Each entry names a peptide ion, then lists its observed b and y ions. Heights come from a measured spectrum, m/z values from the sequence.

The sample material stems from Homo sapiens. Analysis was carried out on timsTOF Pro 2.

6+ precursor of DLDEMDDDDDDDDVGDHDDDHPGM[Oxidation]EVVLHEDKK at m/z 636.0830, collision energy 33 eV
147.113:999(y1)  229.118:483(b2)  344.145:470(b3)
473.188:464(b4)  519.277:400(y4)  604.228:367(b5)
656.336:213(y5)  769.420:380(y6)  868.489:264(y7)

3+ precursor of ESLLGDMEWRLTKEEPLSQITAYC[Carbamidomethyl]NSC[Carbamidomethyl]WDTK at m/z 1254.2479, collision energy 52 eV
147.113:999(y1)  355.152:356(y5^2)  549.267:403(y4)
615.298:472(b6)  780.398:170(b13^2)  796.329:163(y6)
867.367:434(y14^2)  875.382:70(b8)  909.441:465(b15^2)
972.435:287(y16^2)  1014.509:527(b17^2)  1443.681:364(y23^2)
1526.723:77(b26^2)  1573.723:333(y25^2)  1659.747:589(y27^2)
1772.831:85(y29^2)  1817.874:178(b15)  1846.810:194(y15)
1914.927:310(b16)

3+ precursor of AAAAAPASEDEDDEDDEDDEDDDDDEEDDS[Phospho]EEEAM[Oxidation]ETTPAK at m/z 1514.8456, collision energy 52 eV
143.081:301(b2)  147.113:666(y1)  285.156:507(b4)
315.203:436(y3)  356.193:634(b5)  416.250:650(y4)
453.246:999(b6)  517.298:444(y5)  524.283:476(b7)
611.315:325(b8)  626.274:523(y11^2)  646.341:420(y6)
740.357:151(b9)  793.376:174(y7)  855.384:428(b10)
864.413:182(y8)  984.427:325(b11)  993.456:71(y9)
1011.356:555(y17^2)  1099.454:79(b12)  1122.498:389(y10)
1251.541:587(y11)  1343.523:103(b14)  1418.539:460(y12)
1458.550:238(b15)  1533.566:190(y13)  1573.577:214(b16)
1702.620:206(b17)  1777.636:79(y15)  1817.647:333(b18)
1932.674:404(b19)

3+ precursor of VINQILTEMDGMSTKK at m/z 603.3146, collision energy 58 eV
147.113:468(y1)  213.160:521(b2)  275.208:330(y2)
326.178:260(y6^2)  327.203:664(b3)  376.255:330(y3)
455.261:654(b4)  463.287:409(y4)  564.257:399(y10^2)
568.345:335(b5)  594.328:144(y5)  651.349:526(y6)
766.376:165(y7)  897.417:999(y8)  1026.459:298(y9)
1127.507:266(y10)  1240.591:271(y11)  1353.675:53(y12)
1481.734:244(y13)

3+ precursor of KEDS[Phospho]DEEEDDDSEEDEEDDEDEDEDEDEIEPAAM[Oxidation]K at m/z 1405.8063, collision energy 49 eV
147.113:459(y1)  294.148:146(y2)  365.185:132(y3)
373.172:182(b3)  436.222:119(y4)  533.275:999(y5)
540.170:82(b4)  632.274:112(y11^2)  655.197:121(b5)
662.318:413(y6)  694.206:116(b11^2)  775.402:153(y7)
784.240:62(b6)  818.830:139(y14^2)  866.765:160(b14^2)
904.444:89(y8)  913.282:331(b7)  924.279:176(b15^2)
1019.471:98(y9)  1042.325:98(b8)  1053.321:66(b17^2)
1148.514:107(y10)  1157.352:169(b9)  1242.448:112(y21^2)
1263.541:196(y11)  1272.379:50(b10)  1290.383:107(b21^2)
1354.904:80(b22^2)  1387.406:150(b11)  1392.583:208(y12)
1412.418:87(b23^2)  1474.438:132(b12)  1476.939:46(b24^2)
1507.610:46(y13)  1534.452:23(b25^2)  1598.974:169(b26^2)
1603.480:96(b13)  1636.653:80(y14)  1652.068:130(y28^2)
1732.523:110(b14)  1751.680:50(y15)  1777.551:21(b29^2)
1847.550:64(b15)  1880.723:82(y16)  1890.598:146(b31^2)
1976.592:87(b16)  1979.637:80(y33^2)  1995.750:59(y17)

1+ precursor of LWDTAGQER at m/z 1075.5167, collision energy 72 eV
300.171:478(b2)  304.162:355(y2)  415.198:514(b3)
432.220:362(y3)  489.242:398(y4)  560.279:145(y5)
587.282:174(b5)  644.304:145(b6)  661.326:999(y6)
776.353:485(y7)

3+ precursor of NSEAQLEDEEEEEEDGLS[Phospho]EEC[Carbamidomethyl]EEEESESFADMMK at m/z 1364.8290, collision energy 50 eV
147.113:999(y1)  202.082:222(b2)  331.125:239(b3)
402.162:218(b4)  409.194:302(y3)  524.221:504(y4)
530.221:260(b5)  595.258:264(y5)  643.305:218(b6)
652.263:164(y11^2)  742.326:185(y6)  772.347:201(b7)
829.358:340(y7)  887.374:134(b8)  958.401:277(y8)
1016.417:201(b9)  1045.433:235(y9)  1145.459:281(b10)
1174.475:101(y10)  1274.502:84(b11)  1303.518:92(y11)
1345.471:134(y22^2)  1403.544:88(b12)  1432.561:264(y12)
1474.514:143(y24^2)  1532.587:302(b13)  1561.603:260(y13)
1661.630:50(b14)  1721.634:42(y14)  1776.657:101(b15)
1850.677:38(y15)  1946.762:84(b17)  1979.719:155(y16)

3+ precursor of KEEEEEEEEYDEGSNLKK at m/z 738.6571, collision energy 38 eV
147.113:999(y1)  258.145:89(b2)  275.208:154(y2)
387.187:89(b3)  388.292:114(y3)  502.335:138(y4)
516.230:89(b4)  581.225:33(b9^2)  589.367:75(y5)
645.273:87(b5)  646.388:143(y6)  720.270:94(b11^2)
774.315:94(b6)  775.431:38(y7)  890.458:175(y8)
903.358:72(b7)  1032.400:79(b8)  1034.429:127(b17^2)
1053.521:47(y9)  1161.443:68(b9)  1182.564:33(y10)

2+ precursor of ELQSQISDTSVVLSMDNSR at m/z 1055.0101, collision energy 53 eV
175.119:466(y1)  243.134:377(b2)  371.193:355(b3)
376.194:999(y3)  458.225:385(b4)  491.221:303(y4)
586.283:414(b5)  622.261:141(y5)  709.293:969(y6)
822.377:414(y7)  901.426:392(b8)  921.446:370(y8)
1020.514:74(y9)  1107.546:155(y10)  1208.594:326(y11)
1323.621:207(y12)  1410.653:392(y13)  1523.737:584(y14)
1651.796:296(y15)  1738.828:215(y16)

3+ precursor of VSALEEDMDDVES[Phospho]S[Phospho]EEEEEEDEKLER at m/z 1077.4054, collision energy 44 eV
175.119:345(y1)  187.108:999(b2)  258.145:224(b3)
304.162:110(y2)  371.229:162(b4)  417.246:457(y3)
500.271:75(b5)  524.251:130(y8^2)  545.341:277(y4)
588.773:437(y9^2)  629.314:114(b6)  653.294:204(y10^2)
674.383:356(y5)  717.815:154(y11^2)  744.341:79(b7)
789.410:156(y6)  865.836:209(y13^2)  875.382:105(b8)
918.453:167(y7)  949.335:180(y14^2)  990.408:105(b9)
1047.495:224(y8)  1105.435:116(b10)  1120.904:147(y17^2)
1176.538:200(y9)  1204.504:40(b11)  1243.938:94(y19^2)
1301.451:162(y20^2)  1305.580:101(y10)  1333.546:162(b12)
1434.623:77(y11)  1563.666:48(y12)  1730.664:42(y13)

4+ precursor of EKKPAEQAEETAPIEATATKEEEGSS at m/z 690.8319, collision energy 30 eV
106.050:244(y1)  193.082:999(y2)  683.372:46(b6)
705.349:254(b13^2)  866.374:32(y8)  882.468:176(b8)
937.411:134(y9)  1011.511:198(b9)  1038.459:67(y10)
1312.638:106(b12)